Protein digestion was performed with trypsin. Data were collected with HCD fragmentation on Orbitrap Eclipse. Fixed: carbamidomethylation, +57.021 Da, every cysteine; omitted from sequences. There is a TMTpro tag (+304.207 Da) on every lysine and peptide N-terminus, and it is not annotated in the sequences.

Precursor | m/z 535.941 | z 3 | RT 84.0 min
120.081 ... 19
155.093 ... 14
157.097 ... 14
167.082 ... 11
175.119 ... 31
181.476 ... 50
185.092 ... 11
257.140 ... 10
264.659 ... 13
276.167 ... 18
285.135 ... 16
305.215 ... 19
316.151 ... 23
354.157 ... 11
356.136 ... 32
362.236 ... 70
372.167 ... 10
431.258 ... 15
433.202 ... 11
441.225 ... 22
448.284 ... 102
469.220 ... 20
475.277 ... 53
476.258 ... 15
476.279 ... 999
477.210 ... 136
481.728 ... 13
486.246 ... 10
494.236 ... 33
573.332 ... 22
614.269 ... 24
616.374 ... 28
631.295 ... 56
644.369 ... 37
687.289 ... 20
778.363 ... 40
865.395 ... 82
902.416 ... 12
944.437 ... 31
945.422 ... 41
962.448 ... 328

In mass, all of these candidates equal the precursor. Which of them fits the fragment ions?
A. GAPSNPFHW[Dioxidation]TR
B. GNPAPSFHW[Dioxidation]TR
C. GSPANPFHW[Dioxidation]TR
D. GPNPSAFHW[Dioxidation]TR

B.

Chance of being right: 90%
Assigned peaks: [(120.081, "F immonium"), (157.097, "PS-CO internal"), (167.082, "PS-H2O internal"), (175.119, "y1+"), (185.092, "PS internal"), (257.140, "FH-CO internal"), (276.167, "y2+"), (285.135, "FH internal"), (305.215, "tag ion"), (316.151, "y4++"), (354.157, "SFH-H2O internal"), (356.136, "HW[Dioxidation] internal"), (362.236, "b1+"), (372.167, "SFH internal"), (433.202, "y6++"), (448.284, "a2+"), (469.220, "PSFH internal"), (476.279, "b2+"), (477.210, "y3-NH3+"), (481.728, "y7++"), (494.236, "y3+"), (573.332, "b3+"), (614.269, "y4-NH3+"), (616.374, "a4+"), (631.295, "y4+"), (644.369, "b4+"), (687.289, "PSFHW[Dioxidation] internal"), (778.363, "y5+"), (865.395, "y6+"), (944.437, "y7-H2O+"), (945.422, "y7-NH3+"), (962.448, "y7+")]